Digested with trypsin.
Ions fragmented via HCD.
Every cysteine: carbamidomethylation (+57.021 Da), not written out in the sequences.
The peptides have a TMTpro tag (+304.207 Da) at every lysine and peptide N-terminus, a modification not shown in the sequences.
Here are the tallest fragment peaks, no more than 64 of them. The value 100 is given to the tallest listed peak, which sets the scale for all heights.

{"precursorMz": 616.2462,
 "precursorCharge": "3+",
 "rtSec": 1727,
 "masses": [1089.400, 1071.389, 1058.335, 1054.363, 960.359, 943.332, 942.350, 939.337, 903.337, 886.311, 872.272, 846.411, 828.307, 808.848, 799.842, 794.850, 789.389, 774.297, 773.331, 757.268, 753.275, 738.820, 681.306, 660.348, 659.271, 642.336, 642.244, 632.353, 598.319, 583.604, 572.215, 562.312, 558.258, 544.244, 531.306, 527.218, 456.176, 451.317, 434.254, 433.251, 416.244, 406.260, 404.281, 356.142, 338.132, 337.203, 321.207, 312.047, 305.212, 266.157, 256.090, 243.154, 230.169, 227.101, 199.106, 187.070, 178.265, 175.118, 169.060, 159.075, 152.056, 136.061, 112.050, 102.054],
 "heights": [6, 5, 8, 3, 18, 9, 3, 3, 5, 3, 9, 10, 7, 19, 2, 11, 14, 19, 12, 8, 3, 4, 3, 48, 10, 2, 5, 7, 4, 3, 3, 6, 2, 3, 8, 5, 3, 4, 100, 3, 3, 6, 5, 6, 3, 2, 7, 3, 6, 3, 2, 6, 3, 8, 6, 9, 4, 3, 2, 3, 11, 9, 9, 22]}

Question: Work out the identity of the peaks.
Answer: y7 at 872.27 | y9 at 1058.34 | b1 at 434.25 | b2 at 531.31 | b3 at 660.35 | b4 at 789.39 | b5 at 846.41 | b9++ at 681.31 | b10++ at 738.82 | y2-NH3 at 187.07 | y5-H3PO4 at 544.24 | y6-H3PO4 at 659.27 | y7-H3PO4 at 774.30 | y8-H3PO4 at 903.34 | y9-H3PO4 at 960.36 | y10-H3PO4 at 1089.40 | b3-H2O at 642.34 | b11-H3PO4++ at 773.33 | b12-H3PO4++ at 808.85 | a1 at 406.26 | a3 at 632.35 | internal PE-CO at 199.11 | internal PE at 227.10 | internal PEE-H2O at 338.13 | internal PEE at 356.14 | immonium E at 102.05 | intact tag at 305.21

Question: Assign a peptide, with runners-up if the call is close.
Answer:
1. EPEEGEDDRDS(ph)AN - very strong

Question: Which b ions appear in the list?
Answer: b1, b2, b3, b4, b5, b9 and b10.